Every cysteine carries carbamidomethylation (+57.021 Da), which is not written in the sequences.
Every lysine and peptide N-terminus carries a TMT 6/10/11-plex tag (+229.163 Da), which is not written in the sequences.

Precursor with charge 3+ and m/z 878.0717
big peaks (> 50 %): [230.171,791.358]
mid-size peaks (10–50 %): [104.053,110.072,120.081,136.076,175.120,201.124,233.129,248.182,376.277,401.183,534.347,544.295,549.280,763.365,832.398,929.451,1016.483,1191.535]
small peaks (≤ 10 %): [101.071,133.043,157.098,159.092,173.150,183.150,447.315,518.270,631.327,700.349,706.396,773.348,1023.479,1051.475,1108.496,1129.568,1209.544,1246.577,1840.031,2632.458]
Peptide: QADSCPYGTMYLSPPADTSWR [99%]
Modified residues: only the fixed ones
Explained intensity: 67%
Bonds covered: 12 of 20
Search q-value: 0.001
Taxon: Homo sapiens
Observed mass: 2631.193 Da
Peak identities: tag ion = 230.17, b5 = 791.36, immonium Y = 136.08, y8 = 929.45, y1 = 175.12, y4 = 549.28, y9 = 1016.48, y7 = 832.40, b3 = 544.30, b9-H2O = 1191.54, immonium M = 104.05, a5 = 763.37, int. LS = 201.12, b5-H2O = 773.35, y10 = 1129.57, b7 = 1051.48, immonium W = 159.09, b8 = 1108.50, b4 = 631.33, b9 = 1209.54, immonium Q = 101.07, immonium C(cam) = 133.04, a7 = 1023.48

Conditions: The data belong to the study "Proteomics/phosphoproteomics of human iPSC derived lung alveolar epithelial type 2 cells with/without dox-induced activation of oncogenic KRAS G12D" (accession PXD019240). Origin (species): Homo sapiens. Sample conditions: strain: iPSC line with NKX2-1 GFP and SFTPC tdTomato reporters; material: iPSC-derived alveolar epithelial type 2 cells; genotype: doxycycline-inducible KRAS G12D in AAVS1; extract: whole proteome; tmt mix: doxycycline vs vehicle. The digesting enzyme was trypsin. Spectrometer: Q Exactive HF-X. Peaks come from MaxQuant's processed lists, in which most multiply charged fragments are given as 1+.